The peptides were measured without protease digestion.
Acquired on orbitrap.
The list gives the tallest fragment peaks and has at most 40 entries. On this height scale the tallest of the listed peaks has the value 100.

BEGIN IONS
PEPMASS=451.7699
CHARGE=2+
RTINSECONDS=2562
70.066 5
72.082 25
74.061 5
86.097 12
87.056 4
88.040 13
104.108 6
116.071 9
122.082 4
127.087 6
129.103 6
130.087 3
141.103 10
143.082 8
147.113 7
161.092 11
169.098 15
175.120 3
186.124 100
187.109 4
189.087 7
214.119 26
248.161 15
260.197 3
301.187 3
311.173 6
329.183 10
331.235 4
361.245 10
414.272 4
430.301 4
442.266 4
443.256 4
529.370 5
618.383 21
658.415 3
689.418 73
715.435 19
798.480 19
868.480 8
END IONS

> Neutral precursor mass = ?
901.525 Da, obtained as 2 × (m/z − 1.00728).

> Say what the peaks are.
m/z 72.082: immonium V
m/z 74.061: immonium T
m/z 86.097: immonium L/I
m/z 87.056: a1
m/z 129.103: y1-H2O
m/z 130.087: y1-NH3
m/z 147.113: y1
m/z 186.124: a2
m/z 214.119: b2
m/z 248.161: y2
m/z 329.183: internal-AGSI
m/z 361.245: y3
m/z 443.256: precursor-NH3²⁺
m/z 618.383: y6
m/z 689.418: y7

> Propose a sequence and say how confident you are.
NVAGSIITK [near certain]

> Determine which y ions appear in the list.
y1, y2, y3, y6 and y7.

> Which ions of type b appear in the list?
b2.

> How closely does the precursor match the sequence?
Calculated m/z: 451.7689; error: +2.2 ppm.